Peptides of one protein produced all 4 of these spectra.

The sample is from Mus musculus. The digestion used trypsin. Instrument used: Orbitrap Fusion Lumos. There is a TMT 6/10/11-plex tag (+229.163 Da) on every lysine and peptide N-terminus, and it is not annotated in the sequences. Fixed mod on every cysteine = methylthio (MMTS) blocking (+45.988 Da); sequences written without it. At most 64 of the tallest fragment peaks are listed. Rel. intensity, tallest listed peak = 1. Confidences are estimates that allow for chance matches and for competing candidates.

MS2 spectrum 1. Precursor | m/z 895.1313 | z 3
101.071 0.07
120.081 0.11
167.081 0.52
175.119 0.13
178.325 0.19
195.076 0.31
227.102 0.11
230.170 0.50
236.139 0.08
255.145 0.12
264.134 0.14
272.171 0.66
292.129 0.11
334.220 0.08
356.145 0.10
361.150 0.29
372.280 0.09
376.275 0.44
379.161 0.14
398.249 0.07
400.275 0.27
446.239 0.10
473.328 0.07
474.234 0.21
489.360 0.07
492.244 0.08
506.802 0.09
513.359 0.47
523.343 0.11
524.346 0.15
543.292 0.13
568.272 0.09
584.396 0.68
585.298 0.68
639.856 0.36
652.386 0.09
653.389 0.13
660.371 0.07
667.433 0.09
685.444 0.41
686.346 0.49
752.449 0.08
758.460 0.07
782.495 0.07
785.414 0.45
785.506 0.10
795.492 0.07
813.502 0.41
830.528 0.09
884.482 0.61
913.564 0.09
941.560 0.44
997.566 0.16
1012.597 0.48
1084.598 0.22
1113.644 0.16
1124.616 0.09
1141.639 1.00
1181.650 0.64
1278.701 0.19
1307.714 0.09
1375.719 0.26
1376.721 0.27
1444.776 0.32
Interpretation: GLLATQQAEPS[Phospho]PPSIVVTPSEPR
Match confidence: 99%
Peak identities: 101.071 immonium Q | 175.119 y1 | 227.102 int(EP) | 230.170 tag ion | 255.145 y2-NH3 | 272.171 y2 | 372.280 a2 | 400.275 b2 | 513.359 b3 | 568.272 y5-NH3 | 584.396 b4 | 585.298 y5 | 639.856 y12²⁺ | 667.433 b5-H2O | 685.444 b5 | 686.346 y6 | 785.414 y7 | 785.506 a6 | 795.492 b6-H2O | 813.502 b6 | 884.482 y8 | 913.564 a7 | 941.560 b7 | 997.566 y9 | 1012.597 b8 | 1084.598 y10 | 1113.644 a9 | 1124.616 b9-NH3 | 1141.639 b9 | 1181.650 y11 | 1278.701 y12 | 1307.714 b11-H3PO4 | 1444.776 y14-H3PO4

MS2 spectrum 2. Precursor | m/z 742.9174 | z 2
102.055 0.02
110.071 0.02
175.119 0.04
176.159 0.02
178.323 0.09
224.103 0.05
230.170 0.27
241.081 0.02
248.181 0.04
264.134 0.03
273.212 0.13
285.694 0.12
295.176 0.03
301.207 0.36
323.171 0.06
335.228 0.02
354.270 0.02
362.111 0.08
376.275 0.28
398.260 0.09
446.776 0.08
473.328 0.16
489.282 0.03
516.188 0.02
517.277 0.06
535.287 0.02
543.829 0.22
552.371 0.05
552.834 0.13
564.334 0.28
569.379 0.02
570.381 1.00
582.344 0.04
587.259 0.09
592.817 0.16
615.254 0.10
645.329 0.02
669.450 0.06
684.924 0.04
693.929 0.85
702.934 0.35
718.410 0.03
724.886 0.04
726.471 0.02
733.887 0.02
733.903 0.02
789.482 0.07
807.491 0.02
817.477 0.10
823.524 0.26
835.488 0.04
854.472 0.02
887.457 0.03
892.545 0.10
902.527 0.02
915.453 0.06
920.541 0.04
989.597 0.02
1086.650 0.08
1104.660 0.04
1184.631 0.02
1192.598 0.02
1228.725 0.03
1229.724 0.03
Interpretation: APPS[Phospho]PGVPPK
Match confidence: 99%
Peak identities: 230.170 tag ion | 273.212 a1 | 301.207 b1 | 362.111 int(PPS[Phospho]) | 376.275 y1 | 398.260 b2 | 446.776 y7-H3PO4²⁺ | 473.328 y2 | 516.188 int(PPS[Phospho]PG) | 535.287 y8-H2O²⁺ | 543.829 y9-H3PO4²⁺ | 552.371 y3-H2O | 564.334 b4-H3PO4 | 570.381 y3 | 592.817 y9²⁺ | 615.254 int(PPS[Phospho]PGV) | 669.450 y4 | 693.929 precursor-H3PO4²⁺ | 718.410 b6-H3PO4 | 726.471 y5 | 817.477 b7-H3PO4 | 823.524 y6 | 887.457 a7 | 892.545 y7-H3PO4 | 915.453 b7 | 989.597 y8-H3PO4 | 1086.650 y9-H3PO4 | 1184.631 y9

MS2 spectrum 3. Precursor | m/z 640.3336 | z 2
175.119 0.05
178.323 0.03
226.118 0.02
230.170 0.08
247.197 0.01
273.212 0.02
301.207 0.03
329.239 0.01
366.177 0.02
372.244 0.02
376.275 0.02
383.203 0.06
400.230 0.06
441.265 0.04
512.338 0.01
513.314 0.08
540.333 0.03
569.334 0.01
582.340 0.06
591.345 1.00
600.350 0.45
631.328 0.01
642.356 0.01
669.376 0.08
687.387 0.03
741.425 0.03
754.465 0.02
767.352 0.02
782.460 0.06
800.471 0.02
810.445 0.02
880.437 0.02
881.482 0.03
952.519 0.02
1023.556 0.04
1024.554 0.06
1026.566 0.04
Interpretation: AAS[Phospho]VELPQR
Match confidence: 99%
Peak identities: 175.119 y1 | 226.118 int(PQ) | 230.170 tag ion | 273.212 a1 | 301.207 b1 | 372.244 b2 | 383.203 y3-NH3 | 400.230 y3 | 441.265 b3-H3PO4 | 513.314 y4 | 540.333 b4-H3PO4 | 591.345 precursor-H3PO4²⁺ | 631.328 precursor-H2O²⁺ | 642.356 y5 | 669.376 b5-H3PO4 | 741.425 y6 | 767.352 b5 | 782.460 b6-H3PO4 | 810.445 y7-H3PO4 | 880.437 b6 | 881.482 y8-H3PO4

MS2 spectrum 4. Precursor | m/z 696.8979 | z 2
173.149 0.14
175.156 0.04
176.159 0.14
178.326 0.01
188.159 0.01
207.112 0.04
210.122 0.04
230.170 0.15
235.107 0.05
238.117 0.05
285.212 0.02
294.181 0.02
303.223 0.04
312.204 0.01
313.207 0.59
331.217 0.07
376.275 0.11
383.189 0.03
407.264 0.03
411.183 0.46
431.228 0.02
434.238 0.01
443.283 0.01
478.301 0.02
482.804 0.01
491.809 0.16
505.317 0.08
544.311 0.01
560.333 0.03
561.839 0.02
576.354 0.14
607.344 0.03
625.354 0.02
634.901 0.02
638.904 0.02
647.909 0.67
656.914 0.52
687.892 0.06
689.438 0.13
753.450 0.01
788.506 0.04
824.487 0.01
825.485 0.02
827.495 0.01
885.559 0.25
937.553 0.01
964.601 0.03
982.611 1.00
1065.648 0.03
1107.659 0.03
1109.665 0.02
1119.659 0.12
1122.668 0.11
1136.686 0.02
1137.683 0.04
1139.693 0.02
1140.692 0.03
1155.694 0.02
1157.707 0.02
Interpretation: T[Phospho]PPVLAEK
Match confidence: 99%
Peak identities: 230.170 tag ion | 294.181 int(PPV) | 376.275 y1 | 383.189 a1 | 407.264 int(PPVL) | 411.183 b1 | 443.283 y6²⁺ | 478.301 int(PPVLA) | 482.804 y7-H2O²⁺ | 491.809 y7²⁺ | 505.317 y2 | 576.354 y3 | 607.344 int(PPVLAE) | 647.909 precursor-H3PO4²⁺ | 687.892 precursor-H2O²⁺ | 689.438 y4 | 788.506 y5 | 885.559 y6 | 964.601 y7-H2O | 982.611 y7

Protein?
Striated muscle-specific serine/threonine-protein kinase (Speg, Q62407).